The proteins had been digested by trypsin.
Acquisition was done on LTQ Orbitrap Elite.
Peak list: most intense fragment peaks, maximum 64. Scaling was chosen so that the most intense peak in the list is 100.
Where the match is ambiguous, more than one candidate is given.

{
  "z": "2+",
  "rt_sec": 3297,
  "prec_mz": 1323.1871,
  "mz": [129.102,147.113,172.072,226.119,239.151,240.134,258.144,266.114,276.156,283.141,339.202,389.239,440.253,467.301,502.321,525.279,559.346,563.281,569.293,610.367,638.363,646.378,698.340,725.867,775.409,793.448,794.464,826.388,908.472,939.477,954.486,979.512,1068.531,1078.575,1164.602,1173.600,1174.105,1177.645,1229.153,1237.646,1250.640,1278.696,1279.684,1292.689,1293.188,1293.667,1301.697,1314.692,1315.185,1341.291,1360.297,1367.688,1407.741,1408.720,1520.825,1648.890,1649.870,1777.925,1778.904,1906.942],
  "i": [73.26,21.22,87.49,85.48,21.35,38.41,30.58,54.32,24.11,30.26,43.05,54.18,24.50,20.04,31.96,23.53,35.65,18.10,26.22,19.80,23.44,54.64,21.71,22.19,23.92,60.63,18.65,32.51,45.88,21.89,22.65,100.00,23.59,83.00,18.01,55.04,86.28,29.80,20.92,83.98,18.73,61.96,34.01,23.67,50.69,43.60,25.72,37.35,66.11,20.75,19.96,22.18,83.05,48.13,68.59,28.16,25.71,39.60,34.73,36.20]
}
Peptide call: QK[Carbamyl]PQITEEQLETVVADFSGLLEK
Estimated probability: 45%
Next best: [Carbamyl]-QKPQITEEQLETVVADFSGLLEK (30%)
Same sequence; the site is what is uncertain.
Observed mass: 2644.360 Da
Ion assignments (top candidate): 147.113 (y1) | 276.156 (y2) | 389.239 (y3) | 502.321 (y4) | 559.346 (y5) | 646.378 (y6) | 793.448 (y7) | 908.472 (y8) | 979.512 (y9) | 1078.575 (y10) | 1177.645 (y11) | 1278.696 (y12) | 1407.741 (y13) | 1520.825 (y14) | 1648.890 (y15) | 1777.925 (y16) | 1173.600 (y21²⁺) | 525.279 (b4) | 638.363 (b5) | 1367.688 (b11) | 129.102 (y1-H2O) | 258.144 (y2-H2O) | 1164.602 (y21-H2O²⁺) | 1250.640 (y22-NH3²⁺) | 283.141 (b2-NH3) | 725.867 (b12-H2O²⁺) | 610.367 (a5) | 226.119 (int. PQ) | 339.202 (int. PQI) | 440.253 (int. PQIT) | 569.293 (int. PQITE) | 698.340 (int. PQITEE) | 1174.105 (y21²⁺ isotope)